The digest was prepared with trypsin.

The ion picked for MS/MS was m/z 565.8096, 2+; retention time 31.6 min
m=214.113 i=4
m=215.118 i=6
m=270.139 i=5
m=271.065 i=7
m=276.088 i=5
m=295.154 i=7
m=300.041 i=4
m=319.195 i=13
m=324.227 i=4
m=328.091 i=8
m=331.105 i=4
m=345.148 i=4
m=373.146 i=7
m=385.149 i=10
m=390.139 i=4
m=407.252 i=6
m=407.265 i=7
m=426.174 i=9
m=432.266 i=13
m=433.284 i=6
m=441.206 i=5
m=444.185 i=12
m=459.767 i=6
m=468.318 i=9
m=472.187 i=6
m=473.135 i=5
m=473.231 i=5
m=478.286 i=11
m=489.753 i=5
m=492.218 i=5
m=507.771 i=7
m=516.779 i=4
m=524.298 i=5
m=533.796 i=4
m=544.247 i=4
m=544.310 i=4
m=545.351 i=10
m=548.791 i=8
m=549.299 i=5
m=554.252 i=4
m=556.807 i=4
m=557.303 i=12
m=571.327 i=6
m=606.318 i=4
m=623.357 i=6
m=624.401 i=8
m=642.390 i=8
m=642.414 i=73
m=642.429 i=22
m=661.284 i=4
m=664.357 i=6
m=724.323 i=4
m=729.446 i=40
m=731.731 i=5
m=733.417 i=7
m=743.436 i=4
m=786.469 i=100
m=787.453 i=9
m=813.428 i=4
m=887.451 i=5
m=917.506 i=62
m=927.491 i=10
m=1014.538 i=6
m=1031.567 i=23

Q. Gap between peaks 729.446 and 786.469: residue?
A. Here the gap is 57.023, a match for glycine (G) with its residue mass of 57.021.

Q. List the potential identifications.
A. VNMGSPILTAK - 0.99

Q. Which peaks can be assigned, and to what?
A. 319.195 (y3) | 324.227 (int PIL) | 385.149 (b4-NH3) | 390.139 (int NMGS) | 472.187 (b5-NH3) | 507.771 (y10-NH3²⁺) | 556.807 (parent-H2O²⁺) | 557.303 (parent-NH3²⁺) | 624.401 (y6-H2O) | 642.414 (y6) | 729.446 (y7) | 786.469 (y8) | 917.506 (y9)

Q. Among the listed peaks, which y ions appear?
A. y3, y6, y7, y8 and y9.

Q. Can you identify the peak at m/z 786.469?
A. That peak, m/z 786.469, is y8: the last 8 residues (GSPILTAK), charge 1+.